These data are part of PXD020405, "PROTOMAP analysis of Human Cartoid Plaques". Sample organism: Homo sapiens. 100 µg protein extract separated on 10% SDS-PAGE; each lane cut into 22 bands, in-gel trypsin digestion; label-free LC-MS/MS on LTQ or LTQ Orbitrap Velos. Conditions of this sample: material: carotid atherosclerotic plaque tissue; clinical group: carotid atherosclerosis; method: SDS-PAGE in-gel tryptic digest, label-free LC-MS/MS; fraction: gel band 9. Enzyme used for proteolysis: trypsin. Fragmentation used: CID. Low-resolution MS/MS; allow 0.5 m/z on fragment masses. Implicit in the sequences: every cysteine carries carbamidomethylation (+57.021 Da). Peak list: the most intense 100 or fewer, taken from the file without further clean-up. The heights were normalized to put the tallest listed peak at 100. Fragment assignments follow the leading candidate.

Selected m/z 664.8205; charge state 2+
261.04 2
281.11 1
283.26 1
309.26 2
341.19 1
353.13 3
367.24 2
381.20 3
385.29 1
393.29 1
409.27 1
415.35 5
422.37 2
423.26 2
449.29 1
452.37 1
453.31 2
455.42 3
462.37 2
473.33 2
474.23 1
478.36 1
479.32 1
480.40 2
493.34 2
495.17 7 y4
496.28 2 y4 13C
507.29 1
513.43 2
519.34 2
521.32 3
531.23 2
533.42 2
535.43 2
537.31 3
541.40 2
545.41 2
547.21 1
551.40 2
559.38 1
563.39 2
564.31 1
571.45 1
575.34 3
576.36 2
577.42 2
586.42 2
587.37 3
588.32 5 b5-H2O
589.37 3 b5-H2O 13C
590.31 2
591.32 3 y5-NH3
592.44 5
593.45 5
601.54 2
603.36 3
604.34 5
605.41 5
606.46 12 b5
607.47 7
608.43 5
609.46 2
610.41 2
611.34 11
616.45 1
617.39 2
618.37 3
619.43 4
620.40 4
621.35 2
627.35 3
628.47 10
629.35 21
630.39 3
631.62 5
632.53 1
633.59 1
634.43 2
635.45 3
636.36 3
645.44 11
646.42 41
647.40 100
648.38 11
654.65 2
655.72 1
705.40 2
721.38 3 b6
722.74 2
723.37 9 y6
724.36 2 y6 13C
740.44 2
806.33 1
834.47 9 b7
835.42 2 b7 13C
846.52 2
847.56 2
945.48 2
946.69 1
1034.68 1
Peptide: SLEYLDLSFNQ
Probability correct: 45%
Measured neutral mass: 1327.626 Da